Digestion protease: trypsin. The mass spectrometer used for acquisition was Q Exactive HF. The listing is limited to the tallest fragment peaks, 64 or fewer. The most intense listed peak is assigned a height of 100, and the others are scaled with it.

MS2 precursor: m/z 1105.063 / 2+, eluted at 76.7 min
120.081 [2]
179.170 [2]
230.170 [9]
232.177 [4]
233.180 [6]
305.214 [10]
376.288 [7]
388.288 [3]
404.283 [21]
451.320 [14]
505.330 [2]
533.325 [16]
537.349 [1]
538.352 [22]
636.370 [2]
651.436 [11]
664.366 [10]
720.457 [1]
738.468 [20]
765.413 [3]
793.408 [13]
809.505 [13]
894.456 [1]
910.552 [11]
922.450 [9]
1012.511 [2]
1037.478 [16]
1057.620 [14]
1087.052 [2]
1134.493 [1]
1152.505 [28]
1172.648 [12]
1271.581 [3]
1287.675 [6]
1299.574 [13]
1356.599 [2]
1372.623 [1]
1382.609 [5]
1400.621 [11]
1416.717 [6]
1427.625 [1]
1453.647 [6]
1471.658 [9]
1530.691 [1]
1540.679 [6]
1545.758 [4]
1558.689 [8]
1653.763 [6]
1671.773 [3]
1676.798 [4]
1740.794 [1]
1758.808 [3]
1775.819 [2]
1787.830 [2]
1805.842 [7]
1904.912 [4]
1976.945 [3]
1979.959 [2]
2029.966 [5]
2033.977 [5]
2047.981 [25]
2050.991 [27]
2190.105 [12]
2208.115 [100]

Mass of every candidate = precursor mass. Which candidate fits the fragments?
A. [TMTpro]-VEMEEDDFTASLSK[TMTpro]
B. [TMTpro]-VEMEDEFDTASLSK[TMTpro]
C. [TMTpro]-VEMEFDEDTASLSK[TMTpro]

[TMTpro]-VEMEEDDFTASLSK[TMTpro], labeled A.

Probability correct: 0.99
Ion assignments: [(120.081, "imm(F)"), (305.214, "tag ion"), (376.288, "a_1"), (404.283, "b_1"), (451.320, "y_1"), (505.330, "a_2"), (533.325, "b_2"), (538.352, "y_2"), (636.370, "a_3"), (651.436, "y_3"), (664.366, "b_3"), (720.457, "y_4-H2O"), (738.468, "y_4"), (765.413, "a_4"), (793.408, "b_4"), (809.505, "y_5"), (894.456, "a_5"), (910.552, "y_6"), (922.450, "b_5"), (1037.478, "b_6"), (1057.620, "y_7"), (1134.493, "b_7-H2O"), (1152.505, "b_7"), (1172.648, "y_8"), (1271.581, "a_8"), (1287.675, "y_9"), (1299.574, "b_8"), (1372.623, "a_9"), (1382.609, "b_9-H2O"), (1400.621, "b_9"), (1416.717, "y_10"), (1453.647, "b_10-H2O"), (1471.658, "b_10"), (1530.691, "a_11"), (1540.679, "b_11-H2O"), (1545.758, "y_11"), (1558.689, "b_11"), (1653.763, "b_12-H2O"), (1671.773, "b_12"), (1676.798, "y_12"), (1740.794, "b_13-H2O"), (1758.808, "b_13"), (1787.830, "y_13-H2O"), (1805.842, "y_13")]